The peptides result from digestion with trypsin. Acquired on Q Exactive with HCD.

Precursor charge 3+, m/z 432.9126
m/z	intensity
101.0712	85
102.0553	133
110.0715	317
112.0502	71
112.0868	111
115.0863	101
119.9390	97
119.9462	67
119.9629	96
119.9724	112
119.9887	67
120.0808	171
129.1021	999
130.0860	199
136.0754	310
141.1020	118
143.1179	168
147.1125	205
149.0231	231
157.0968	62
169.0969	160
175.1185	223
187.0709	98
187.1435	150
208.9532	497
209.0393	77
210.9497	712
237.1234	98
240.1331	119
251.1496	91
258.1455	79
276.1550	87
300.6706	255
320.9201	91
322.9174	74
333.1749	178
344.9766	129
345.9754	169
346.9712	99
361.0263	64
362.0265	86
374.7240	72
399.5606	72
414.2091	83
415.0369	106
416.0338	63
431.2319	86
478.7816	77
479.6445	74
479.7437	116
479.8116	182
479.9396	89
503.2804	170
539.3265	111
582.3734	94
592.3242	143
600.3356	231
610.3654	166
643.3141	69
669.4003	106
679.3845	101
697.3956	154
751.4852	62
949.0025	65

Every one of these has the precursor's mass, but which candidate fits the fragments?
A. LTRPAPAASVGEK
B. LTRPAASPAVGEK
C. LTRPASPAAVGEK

The peptide is LTRPAASPAVGEK (B). A count of matched b and y ions gives 5 for A, 10 for B and 6 for C.

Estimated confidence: confident, 99%
Labelled peaks: 147.1125 -> y1; 276.1550 -> y2; 333.1749 -> y3; 503.2804 -> y5; 600.3356 -> y6; 300.6706 -> y6++; 592.3242 -> y12++; 539.3265 -> b5; 610.3654 -> b6; 697.3956 -> b7; 129.1021 -> y1-H2O; 130.0860 -> y1-NH3; 258.1455 -> y2-H2O; 679.3845 -> b7-H2O; 187.1435 -> a2; 582.3734 -> a6; 669.4003 -> a7; 240.1331 -> internal PAA; 102.0553 -> immonium E; 112.0868 -> immonium R-NH3